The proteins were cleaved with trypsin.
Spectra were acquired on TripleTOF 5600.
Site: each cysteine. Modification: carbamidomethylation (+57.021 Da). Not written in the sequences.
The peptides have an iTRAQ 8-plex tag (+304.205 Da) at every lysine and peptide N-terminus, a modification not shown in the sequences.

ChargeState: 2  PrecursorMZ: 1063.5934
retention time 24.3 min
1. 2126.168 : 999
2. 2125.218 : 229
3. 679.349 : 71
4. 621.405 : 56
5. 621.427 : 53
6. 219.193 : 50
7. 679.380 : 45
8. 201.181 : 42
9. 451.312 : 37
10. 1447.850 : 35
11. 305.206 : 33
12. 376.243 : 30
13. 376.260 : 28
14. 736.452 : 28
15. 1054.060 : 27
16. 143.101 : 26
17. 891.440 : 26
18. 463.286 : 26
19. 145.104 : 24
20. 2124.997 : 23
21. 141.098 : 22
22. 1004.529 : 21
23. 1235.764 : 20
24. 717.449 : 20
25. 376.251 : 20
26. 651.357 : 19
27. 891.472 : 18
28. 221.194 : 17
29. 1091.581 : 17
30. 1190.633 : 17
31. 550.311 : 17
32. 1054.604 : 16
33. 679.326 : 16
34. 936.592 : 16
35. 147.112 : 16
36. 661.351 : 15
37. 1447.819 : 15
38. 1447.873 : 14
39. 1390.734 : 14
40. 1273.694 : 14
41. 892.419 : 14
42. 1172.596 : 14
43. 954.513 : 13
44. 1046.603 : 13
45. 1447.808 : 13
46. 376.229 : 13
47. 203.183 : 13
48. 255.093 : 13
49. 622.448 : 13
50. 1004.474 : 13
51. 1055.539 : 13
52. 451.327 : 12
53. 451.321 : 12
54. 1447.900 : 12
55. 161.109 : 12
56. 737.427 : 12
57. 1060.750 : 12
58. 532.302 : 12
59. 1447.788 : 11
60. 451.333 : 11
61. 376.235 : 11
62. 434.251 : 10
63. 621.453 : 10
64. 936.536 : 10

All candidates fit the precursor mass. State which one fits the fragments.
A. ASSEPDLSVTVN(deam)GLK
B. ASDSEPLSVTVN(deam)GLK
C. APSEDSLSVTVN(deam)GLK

Option A: ASSEPDLSVTVN(deam)GLK.

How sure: 99%
Peaks accounted for:
376.251 b1+
451.321 y1+
463.286 b2+
532.302 b3-H2O+
550.311 b3+
621.427 y3+
661.351 b4-H2O+
679.349 b4+
736.452 y4+
891.440 b6+
1004.529 b7+
1054.604 prec-H2O++
1172.596 b9-H2O+
1190.633 b9+
1235.764 y9+
1390.734 b11+
1447.819 y11+